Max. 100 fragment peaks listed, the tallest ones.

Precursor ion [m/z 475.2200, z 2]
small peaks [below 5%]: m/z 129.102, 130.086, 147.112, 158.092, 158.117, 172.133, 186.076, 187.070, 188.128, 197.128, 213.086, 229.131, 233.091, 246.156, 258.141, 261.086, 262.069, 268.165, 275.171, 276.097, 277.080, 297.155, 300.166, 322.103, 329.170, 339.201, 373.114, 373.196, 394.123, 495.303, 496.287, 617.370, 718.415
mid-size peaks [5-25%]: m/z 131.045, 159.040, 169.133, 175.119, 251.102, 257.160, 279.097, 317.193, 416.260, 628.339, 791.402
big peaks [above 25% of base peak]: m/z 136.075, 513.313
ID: [Carbamyl]-DYDPVAAR
P(correct): 0.99
Matched intensity: 88%
From protein: Microtubule-associated protein RP/EB family member 1 (MAPRE1, Q15691)
Observed mass: 948.425 Da
Residues the ladder does not order: none
Marked peaks: a1 = 131.045 | imm(Y) = 136.075 | y1-NH3 = 158.092 | b1 = 159.040 | int PV-CO = 169.133 | y1 = 175.119 | int PV = 197.128 | int DP = 213.086 | y2-NH3 = 229.131 | y2 = 246.156 | int YD-CO = 251.102 | y5^2 = 257.160 | int PVA = 268.165 | int YD = 279.097 | y3-NH3 = 300.166 | y3 = 317.193 | b2 = 322.103 | int PVAA = 339.201 | y4 = 416.260 | y5-NH3 = 496.287 | y5 = 513.313 | y6 = 628.339 | y7 = 791.402

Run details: Sample origin: Homo sapiens. Sample conditions: run type: fraction series; strain: HEK293; material: cells; dose: 250 µg peptide; fraction: 01. Protease for the digest: trypsin. The technique used to fragment the peptides was HCD.